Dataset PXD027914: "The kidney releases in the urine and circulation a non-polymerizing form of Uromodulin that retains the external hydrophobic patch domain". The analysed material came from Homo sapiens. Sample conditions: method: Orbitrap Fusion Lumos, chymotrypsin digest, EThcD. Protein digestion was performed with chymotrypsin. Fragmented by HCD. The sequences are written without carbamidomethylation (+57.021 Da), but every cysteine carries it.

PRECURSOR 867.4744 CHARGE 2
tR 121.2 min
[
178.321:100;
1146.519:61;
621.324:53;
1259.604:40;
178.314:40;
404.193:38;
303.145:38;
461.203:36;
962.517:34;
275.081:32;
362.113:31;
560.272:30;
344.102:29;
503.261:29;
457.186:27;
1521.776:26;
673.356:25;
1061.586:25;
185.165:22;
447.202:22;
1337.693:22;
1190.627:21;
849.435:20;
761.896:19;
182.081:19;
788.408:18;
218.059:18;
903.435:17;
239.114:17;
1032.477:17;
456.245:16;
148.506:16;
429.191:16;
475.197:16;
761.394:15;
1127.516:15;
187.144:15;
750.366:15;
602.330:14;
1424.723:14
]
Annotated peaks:
621.324	y5
750.366	y6
849.435	y7
962.517	y8
1061.586	y9
1190.627	y10
1337.693	y11
1424.723	y12
1521.776	y13
761.394	y13 2+
673.356	b6
185.165	a2
456.245	int(PTEK)
461.203	int(PSFE)
560.272	int(PSFEV)
761.896	y13 2+ isotope
Best match: VLPSFEVIVEPTEKF (99%)
Chemical formula: C83H128N16O24 | Matched intensity: 36% | Precursor neutral mass: 1732.934 Da | Order not fixed by the main ion series: V1-L2, P11-F15